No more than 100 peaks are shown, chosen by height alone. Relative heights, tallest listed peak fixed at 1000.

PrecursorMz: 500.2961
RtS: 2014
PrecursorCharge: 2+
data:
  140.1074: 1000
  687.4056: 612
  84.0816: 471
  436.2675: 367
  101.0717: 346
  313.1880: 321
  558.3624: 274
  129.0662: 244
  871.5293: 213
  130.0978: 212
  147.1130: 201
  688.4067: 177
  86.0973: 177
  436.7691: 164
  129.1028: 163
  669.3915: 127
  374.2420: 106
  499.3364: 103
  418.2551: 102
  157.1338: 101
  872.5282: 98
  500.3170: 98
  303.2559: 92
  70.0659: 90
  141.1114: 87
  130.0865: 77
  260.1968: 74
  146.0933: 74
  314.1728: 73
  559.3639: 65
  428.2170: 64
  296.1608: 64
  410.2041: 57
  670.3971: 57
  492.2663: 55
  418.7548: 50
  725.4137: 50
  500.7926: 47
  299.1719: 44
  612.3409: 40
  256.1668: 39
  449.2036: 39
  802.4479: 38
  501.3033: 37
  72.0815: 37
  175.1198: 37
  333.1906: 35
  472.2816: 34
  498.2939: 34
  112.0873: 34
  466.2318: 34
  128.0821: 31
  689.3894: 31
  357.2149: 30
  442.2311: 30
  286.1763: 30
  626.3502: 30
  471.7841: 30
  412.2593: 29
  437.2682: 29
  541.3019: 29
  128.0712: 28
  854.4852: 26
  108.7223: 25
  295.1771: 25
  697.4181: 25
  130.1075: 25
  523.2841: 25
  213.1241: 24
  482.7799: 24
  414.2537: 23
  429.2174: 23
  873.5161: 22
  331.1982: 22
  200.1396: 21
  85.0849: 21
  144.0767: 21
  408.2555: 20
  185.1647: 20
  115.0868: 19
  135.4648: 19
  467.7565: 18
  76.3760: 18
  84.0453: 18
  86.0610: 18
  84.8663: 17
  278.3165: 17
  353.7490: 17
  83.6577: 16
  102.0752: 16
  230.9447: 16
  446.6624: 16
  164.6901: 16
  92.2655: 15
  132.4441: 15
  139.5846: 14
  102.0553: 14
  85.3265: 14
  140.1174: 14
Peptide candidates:
- GAK(+56.03)EK(+56.03)NLK - 0.90
PTMs: propionylation on K3 and propionylation on K5 | Monoisotopic mass: 998.5760 Da | Explained intensity: 62% | Bond coverage: 7 of 7 | Source protein: Small ribosomal subunit protein uS10 (RPS20, P60866) | Protein positions: 42-49 | Taxon: Homo sapiens | Stretches of unproven order: none
Fragment assignments:
mz,ion
84.05,Imm-E-18
84.08,Imm-K-17
85.08,Imm-K-17 isotope
86.10,Imm-L/I
101.07,a2
102.06,Imm-E
102.08,a2 isotope
129.07,b2
129.10,y1-18
130.09,y1-17
130.11,y1-18 isotope
147.11,y1
256.17,AK(+56.03) internal
260.20,y2
286.18,K(+56.03)E-28 internal
295.18,b3-18
296.16,b3-17
299.17,K(+56.03)N internal
313.19,b3
314.17,K(+56.03)E internal
357.21,y3-17
374.24,y3
410.20,EK(+56.03)N-18 internal
412.26,K(+56.03)NL internal
428.22,EK(+56.03)N internal
429.22,EK(+56.03)N internal isotope
436.27,y6^2+
436.77,y6^2+ isotope
437.27,y6^2+ 2nd isotope
442.23,b4
471.78,y7^2+
472.28,y7^2+ isotope
498.29,K(+56.03)EK(+56.03) internal
541.30,EK(+56.03)NL internal
558.36,y4
559.36,y4 isotope
612.34,K(+56.03)EK(+56.03)N internal
626.35,b5
669.39,y5-18
670.40,y5-18 isotope
687.41,y5
688.41,y5 isotope
871.53,y6
872.53,y6 isotope

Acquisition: Sampled organism(s): Homo sapiens. Sample conditions: run type: blank. Digestion enzyme: trypsin. Instrument = Q Exactive HF; fragmentation = HCD.